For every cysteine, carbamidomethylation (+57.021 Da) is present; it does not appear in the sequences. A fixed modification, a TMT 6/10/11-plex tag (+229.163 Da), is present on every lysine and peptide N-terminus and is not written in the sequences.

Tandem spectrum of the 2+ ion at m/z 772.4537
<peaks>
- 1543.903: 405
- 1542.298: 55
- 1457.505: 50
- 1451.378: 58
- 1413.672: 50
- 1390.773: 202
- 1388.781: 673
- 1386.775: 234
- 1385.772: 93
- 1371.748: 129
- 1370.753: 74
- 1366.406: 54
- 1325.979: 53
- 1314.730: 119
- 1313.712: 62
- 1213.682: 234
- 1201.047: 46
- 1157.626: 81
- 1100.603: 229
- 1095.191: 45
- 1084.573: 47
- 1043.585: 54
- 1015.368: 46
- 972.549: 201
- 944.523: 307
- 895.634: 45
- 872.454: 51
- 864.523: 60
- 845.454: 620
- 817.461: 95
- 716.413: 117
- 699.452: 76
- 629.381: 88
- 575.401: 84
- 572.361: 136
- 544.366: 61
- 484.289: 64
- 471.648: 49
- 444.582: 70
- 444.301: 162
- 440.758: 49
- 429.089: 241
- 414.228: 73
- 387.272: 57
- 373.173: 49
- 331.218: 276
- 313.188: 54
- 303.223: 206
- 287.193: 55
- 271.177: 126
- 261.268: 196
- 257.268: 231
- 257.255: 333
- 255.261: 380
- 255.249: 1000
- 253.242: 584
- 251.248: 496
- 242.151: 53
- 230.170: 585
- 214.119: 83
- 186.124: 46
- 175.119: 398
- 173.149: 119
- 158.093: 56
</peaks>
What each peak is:
y1	175.119
y3	387.272
y6	699.452
y9	972.549
y10	1100.603
y11	1213.682
b1	331.218
b2	444.301
b3	572.361
b4	629.381
b5	716.413
b6	845.454
b7	944.523
b8	1043.585
b9	1157.626
y1-NH3	158.093
y2-NH3	271.177
y4-NH3	484.289
a1	303.223
a3	544.366
a6	817.461
parent	1543.903
internal VVN	313.188
internal GSEV	373.173
whole tag	230.170
Interpretation: TLQGSEVVNVLR, 0.99
PTMs: only the fixed ones
Precursor error: -0.3 ppm
Explained intensity: 43%
Cleavages seen: 10 of 11
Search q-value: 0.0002
Organism: Cyprinodon variegatus
Observed mass: 1542.893 Da
Order not fixed by the main ion series: V10-L11

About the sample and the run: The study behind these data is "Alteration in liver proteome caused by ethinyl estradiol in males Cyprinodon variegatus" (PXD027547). The sample under study is from Cyprinodon variegatus. Sample conditions: run type: fraction series; material: liver; sex: male; TMT mix: 5 ethinyl estradiol 100 ng/L pools and 5 solvent control (DMSO) pools; time: 7 days exposure. For digestion, trypsin was used. Instrument | LTQ Orbitrap Elite.